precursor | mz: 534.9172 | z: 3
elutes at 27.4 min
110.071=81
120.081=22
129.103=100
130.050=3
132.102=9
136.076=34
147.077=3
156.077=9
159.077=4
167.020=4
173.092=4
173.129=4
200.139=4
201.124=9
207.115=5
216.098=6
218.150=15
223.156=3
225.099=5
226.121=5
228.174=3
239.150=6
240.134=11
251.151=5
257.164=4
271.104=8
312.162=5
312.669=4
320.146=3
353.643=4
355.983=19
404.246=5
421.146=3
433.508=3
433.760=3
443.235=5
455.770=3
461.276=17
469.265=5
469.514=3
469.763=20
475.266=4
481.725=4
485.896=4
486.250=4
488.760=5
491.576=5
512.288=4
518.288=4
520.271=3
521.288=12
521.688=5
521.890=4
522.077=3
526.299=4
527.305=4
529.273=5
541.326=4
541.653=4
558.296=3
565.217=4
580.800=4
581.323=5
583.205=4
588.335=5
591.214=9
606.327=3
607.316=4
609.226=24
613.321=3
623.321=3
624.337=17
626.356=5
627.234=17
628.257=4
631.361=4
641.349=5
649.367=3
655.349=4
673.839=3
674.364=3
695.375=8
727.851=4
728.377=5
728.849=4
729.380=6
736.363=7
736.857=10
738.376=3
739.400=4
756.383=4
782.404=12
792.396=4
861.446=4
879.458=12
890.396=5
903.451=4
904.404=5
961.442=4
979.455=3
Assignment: EGDHSTPPSAYGSVKA
Assignment confidence: 99%
Calculated mass: 1601.7322 Da
Precursor mass error: -1.5 ppm
Bonds covered: 8 of 15
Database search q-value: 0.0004
Measured neutral mass: 1601.730 Da
Order not shown by the fragments: E1-T6, S13-V14, K15-A16
Peaks accounted for:
218.15,y2 +KA
404.25,y4 +SV
461.28,y5 +G
624.34,y6 +Y
312.67,y6^2
695.38,y7 +A
782.40,y8 +S
879.46,y9 +P
488.76,y10^2 +P
627.23,b6
200.14,y2-H2O
201.12,y2-NH3
606.33,y6-H2O
607.32,y6-NH3
861.45,y9-H2O
728.85,y15-NH3^2
421.15,b4-H2O
609.23,b6-H2O
353.64,b7-H2O^2
159.08,a2
110.07,immonium H
136.08,immonium Y

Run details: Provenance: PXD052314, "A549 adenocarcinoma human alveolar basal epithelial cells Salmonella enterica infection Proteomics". Species in the dataset: Escherichia coli and Homo sapiens. Protease treatment was omitted before the peptides were measured. The mass spectrometer used was Orbitrap Exploris 480, with HCD as the fragmentation method.